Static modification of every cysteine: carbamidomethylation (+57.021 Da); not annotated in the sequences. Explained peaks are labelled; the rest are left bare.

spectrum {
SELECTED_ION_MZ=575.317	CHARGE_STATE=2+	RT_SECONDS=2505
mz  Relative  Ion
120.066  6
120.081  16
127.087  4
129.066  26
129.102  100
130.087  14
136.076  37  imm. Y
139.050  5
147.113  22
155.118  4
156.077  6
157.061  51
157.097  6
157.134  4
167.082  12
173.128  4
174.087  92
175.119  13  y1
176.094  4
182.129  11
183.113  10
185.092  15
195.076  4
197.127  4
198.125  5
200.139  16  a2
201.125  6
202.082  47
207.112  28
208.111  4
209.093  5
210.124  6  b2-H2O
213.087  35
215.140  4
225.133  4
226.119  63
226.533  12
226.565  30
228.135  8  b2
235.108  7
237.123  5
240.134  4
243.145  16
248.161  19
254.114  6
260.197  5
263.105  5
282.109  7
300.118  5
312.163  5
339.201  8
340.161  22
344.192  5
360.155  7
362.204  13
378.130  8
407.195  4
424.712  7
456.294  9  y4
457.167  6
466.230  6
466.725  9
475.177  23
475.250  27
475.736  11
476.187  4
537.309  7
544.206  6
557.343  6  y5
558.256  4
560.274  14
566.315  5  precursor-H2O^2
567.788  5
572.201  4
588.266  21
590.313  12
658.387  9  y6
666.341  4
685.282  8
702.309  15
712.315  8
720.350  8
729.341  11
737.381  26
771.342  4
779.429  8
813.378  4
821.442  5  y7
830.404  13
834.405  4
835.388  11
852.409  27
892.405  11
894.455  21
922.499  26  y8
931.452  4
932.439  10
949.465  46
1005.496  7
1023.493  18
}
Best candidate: QVTYTTPLAR (0.85)
Modifications: none
Formula: C51H84N14O16
Intensity explained: 10%
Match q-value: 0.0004
From protein: Fibronectin type-III domain-containing protein (Ferpe_1845, H9UEF3)
Protein's organism: Fervidobacterium pennivorans
Measured neutral mass: 1148.619 Da

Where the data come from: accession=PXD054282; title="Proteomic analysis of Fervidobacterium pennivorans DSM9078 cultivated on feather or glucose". Sampled organism(s): Fervidobacterium pennivorans DSM 9078. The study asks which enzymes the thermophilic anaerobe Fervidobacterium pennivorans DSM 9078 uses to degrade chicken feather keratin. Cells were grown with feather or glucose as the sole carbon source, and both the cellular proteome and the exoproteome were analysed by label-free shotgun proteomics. Recorded for this sample: strain: DSM 9078; genome: CP003260. The peptides result from digestion with trypsin. Instrument = Orbitrap Exploris 480.